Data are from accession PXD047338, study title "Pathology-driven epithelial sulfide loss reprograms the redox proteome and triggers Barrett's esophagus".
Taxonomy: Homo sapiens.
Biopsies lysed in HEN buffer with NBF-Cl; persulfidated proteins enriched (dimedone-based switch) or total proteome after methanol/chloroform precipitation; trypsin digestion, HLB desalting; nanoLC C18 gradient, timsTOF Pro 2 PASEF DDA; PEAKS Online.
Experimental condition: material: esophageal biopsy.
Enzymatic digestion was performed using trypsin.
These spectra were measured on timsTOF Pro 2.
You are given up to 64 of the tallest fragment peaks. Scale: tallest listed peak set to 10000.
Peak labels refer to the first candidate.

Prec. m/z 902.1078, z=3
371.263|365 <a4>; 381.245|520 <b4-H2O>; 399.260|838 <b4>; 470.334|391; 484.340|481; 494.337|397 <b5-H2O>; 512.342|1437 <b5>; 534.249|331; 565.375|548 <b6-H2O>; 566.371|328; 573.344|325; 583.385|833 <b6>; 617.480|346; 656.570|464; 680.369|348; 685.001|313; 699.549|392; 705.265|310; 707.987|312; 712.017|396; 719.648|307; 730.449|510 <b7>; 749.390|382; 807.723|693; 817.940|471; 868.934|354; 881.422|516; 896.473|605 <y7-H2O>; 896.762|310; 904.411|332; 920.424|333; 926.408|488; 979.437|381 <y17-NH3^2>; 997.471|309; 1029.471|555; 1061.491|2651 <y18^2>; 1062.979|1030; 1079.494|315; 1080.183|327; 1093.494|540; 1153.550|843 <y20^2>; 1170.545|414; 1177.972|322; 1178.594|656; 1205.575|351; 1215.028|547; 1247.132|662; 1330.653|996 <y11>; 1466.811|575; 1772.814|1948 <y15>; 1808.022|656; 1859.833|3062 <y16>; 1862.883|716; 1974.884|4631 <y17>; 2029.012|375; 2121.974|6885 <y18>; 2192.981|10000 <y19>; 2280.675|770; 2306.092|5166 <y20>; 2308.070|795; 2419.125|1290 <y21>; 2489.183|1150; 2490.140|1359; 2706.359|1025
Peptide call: TLALLAFDSPEESPFGDLLHTM(ox)QR
Assignment confidence: highly likely
Also possible: nothing close
Elemental formula: C120H186N30O39S; Calculated monoisotopic mass: 2703.3214 Da; Precursor error: -7.3 ppm; Intensity explained: 66%; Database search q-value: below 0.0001; Protein: Glucose-induced degradation protein 8 homolog (GID8, Q9NWU2); Taxon: Homo sapiens; Observed mass: 2703.302 Da